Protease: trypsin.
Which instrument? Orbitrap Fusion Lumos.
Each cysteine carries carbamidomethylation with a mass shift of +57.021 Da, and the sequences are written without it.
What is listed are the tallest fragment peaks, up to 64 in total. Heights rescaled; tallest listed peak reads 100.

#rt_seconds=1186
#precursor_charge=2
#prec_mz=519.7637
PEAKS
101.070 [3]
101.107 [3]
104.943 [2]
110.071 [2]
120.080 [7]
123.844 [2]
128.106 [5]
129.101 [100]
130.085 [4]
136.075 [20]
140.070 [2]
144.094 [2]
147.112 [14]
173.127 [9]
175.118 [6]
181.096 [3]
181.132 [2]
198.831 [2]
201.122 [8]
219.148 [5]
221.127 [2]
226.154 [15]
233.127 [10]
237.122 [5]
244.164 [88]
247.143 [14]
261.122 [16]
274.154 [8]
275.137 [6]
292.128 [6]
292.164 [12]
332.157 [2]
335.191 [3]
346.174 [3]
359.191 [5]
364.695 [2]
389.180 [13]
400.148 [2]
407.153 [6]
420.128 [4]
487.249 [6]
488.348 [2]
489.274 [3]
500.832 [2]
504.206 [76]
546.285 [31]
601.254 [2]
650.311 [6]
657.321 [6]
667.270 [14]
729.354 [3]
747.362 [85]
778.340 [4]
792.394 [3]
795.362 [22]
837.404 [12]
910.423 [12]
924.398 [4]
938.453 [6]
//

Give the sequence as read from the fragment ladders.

Precursor m/z 519.7637 at 2+ works out to 1037.513 Da neutral mass.

y series from the C-terminal end, starting value H2O + H+ (19.018):
y1 147.112: +128.094 = K
y2 244.164: +97.052 = P
y3 359.191: +115.027 = D
y4 487.249: +128.058 = Q
y5 650.311: +163.062 = Y
y6 747.362: +97.051 = P
y7 910.423: +163.061 = Y
What remains between the final y ion and the whole peptide (MH+)? 128.10 = K

Stepping through the b ions from the N-terminus, beginning from a proton (1.007):
b2 292.164: +291.157 = a gap consistent with K + Y
b? 795.362: +503.198 = unidentified residues
Mass difference, last b ion to MH+ minus H2O: 225.15 = a gap consistent with K + P

The match is KYPYQDPK (calculated mass 1037.518 Da).

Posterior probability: 99%
Peaks accounted for: 129.101: y1-H2O; 244.164: y2; 747.362: y6; 504.206: internal-PYQD; 795.362: b6; 136.075: imm. Y; 261.122: internal-YP; 226.154: y2-H2O; 147.112: y1; 389.180: b6-H2O^2; 910.423: y7; 292.164: b2; 233.127: internal-YP-CO; 274.154: b2-H2O; 292.128: internal-YQ; 407.153: internal-YQD; 275.137: b2-NH3; 487.249: y4; 650.311: y5; 359.191: y3; 778.340: b6-NH3; 130.085: y1-NH3; 101.107: a1; 729.354: y6-H2O; 101.070: imm. Q; 332.157: b5-NH3^2